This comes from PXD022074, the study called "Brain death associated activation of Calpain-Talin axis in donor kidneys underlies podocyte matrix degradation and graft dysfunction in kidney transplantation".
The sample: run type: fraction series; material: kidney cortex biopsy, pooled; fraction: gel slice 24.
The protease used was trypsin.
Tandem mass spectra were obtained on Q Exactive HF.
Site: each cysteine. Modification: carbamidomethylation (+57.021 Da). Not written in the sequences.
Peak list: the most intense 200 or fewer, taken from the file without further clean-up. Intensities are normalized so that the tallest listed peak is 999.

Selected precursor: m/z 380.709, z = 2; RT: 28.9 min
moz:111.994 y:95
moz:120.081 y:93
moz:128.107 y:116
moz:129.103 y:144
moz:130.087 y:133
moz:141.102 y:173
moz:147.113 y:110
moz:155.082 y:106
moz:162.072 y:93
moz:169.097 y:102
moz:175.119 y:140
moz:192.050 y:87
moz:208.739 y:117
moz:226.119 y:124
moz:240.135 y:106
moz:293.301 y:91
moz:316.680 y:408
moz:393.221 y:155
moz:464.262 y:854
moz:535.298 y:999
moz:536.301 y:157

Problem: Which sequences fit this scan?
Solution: AGPAAAFR
Chance of being right: 0.99

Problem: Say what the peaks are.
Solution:
mz,ion
120.081,immonium F
141.102,PA-CO internal
155.082,GP internal
169.097,PA internal
175.119,y1
226.119,b3
240.135,PAA internal
316.680,y6++
393.221,y3
464.262,y4
535.298,y5
536.301,y5 iso1